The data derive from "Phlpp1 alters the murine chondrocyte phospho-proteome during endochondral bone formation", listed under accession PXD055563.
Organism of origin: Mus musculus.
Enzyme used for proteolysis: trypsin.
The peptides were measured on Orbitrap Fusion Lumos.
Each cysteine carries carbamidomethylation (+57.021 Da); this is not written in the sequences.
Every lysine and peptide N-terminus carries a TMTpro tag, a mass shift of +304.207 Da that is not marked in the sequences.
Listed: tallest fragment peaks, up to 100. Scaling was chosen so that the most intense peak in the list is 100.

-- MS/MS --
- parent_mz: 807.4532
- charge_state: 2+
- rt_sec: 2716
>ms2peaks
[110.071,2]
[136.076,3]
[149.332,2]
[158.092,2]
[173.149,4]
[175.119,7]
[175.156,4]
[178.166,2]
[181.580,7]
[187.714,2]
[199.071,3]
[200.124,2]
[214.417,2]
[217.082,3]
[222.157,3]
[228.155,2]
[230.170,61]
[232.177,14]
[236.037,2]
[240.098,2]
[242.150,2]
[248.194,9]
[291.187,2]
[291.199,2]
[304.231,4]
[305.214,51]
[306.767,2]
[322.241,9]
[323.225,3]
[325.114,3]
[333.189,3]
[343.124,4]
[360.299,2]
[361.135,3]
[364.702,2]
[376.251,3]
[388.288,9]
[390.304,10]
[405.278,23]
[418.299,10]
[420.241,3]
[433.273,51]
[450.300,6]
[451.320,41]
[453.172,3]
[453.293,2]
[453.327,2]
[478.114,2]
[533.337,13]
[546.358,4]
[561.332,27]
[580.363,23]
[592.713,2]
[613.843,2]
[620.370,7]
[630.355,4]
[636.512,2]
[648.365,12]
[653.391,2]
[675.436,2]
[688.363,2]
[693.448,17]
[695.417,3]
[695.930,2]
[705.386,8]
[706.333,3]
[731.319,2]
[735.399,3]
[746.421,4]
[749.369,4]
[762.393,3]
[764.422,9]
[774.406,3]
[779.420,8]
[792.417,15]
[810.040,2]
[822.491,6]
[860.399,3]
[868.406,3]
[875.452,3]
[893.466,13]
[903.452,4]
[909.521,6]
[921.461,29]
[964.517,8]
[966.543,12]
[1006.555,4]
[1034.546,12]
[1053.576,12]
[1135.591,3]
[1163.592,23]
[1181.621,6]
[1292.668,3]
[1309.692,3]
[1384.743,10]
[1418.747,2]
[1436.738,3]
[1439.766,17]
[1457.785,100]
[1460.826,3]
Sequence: QQSGSELEK
Certainty: confident
Next best: n/a
Modified residues: only the fixed ones | Elemental formula: C56[13C]14H118N14[15N]4O24 | Mass error: +0.1 ppm | Intensity explained: 51% | Bonds covered: 8 of 8 | From protein: Epidermal growth factor receptor kinase substrate 8-like protein 2 (Eps8l2, Q99K30) | Protein positions: 694-702 | Species: Mus musculus | Measured neutral mass: 1612.892 Da
Peak assignments:
m/z 199.07: internal SE-H2O
m/z 217.08: internal SE
m/z 305.21: tag ion
m/z 361.14: internal SGSE
m/z 405.28: a1
m/z 433.27: b1
m/z 451.32: y1
m/z 533.34: a2
m/z 561.33: b2
m/z 580.36: y2
m/z 620.37: a3
m/z 630.36: b3-H2O
m/z 648.37: b3
m/z 675.44: y3-H2O
m/z 688.36: b4-NH3
m/z 693.45: y3
m/z 705.39: b4
m/z 764.42: a5
m/z 774.41: b5-H2O
m/z 792.42: b5
m/z 822.49: y4
m/z 893.47: a6
m/z 903.45: b6-H2O
m/z 909.52: y5
m/z 921.46: b6
m/z 966.54: y6
m/z 1006.56: a7
m/z 1034.55: b7
m/z 1053.58: y7
m/z 1135.59: a8
m/z 1163.59: b8